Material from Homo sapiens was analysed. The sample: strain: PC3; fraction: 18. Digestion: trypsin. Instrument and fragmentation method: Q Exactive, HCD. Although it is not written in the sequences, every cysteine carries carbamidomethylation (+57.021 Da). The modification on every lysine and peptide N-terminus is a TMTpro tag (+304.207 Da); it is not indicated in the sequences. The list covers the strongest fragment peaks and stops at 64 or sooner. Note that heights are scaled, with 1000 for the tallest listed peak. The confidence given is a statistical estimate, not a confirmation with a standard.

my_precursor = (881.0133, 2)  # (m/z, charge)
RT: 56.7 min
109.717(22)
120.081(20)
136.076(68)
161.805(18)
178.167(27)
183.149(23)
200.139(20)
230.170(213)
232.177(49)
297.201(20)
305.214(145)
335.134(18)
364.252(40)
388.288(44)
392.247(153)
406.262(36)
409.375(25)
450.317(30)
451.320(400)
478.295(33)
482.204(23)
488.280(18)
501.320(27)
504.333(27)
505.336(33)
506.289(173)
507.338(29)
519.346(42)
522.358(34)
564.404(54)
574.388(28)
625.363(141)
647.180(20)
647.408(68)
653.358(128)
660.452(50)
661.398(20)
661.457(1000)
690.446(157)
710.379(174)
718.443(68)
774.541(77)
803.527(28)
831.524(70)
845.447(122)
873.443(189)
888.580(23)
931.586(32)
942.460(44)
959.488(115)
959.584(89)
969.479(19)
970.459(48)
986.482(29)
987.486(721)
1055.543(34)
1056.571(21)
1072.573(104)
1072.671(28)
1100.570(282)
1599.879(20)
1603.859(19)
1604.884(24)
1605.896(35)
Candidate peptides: {"SNFGYNIPLK": "confident, 99%"}
PTMs: only the fixed ones; Formula: C70[13C]14H131N15[15N]4O21; Mass error: +0.1 ppm; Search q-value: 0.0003; Source protein: Proteasome subunit alpha type-3 (PSMA3, P25788); Position in protein: 101-110; Measured neutral mass: 1760.012 Da; Residues whose order the peaks leave open: none
What each peak is: 120.081 is imm(F) | 136.076 is imm(Y) | 305.214 is whole tag | 335.134 is internal GYN | 364.252 is a1 | 392.247 is b1 | 451.320 is y1 | 478.295 is a2 | 482.204 is internal NFGY | 488.280 is b2-18 | 506.289 is b2 | 564.404 is y2 | 625.363 is a3 | 653.358 is b3 | 661.457 is y3 | 710.379 is b4 | 774.541 is y4 | 845.447 is a5 | 873.443 is b5 | 888.580 is y5 | 959.488 is a6 | 969.479 is b6-18 | 970.459 is b6-17 | 987.486 is b6 | 1072.573 is a7 | 1100.570 is b7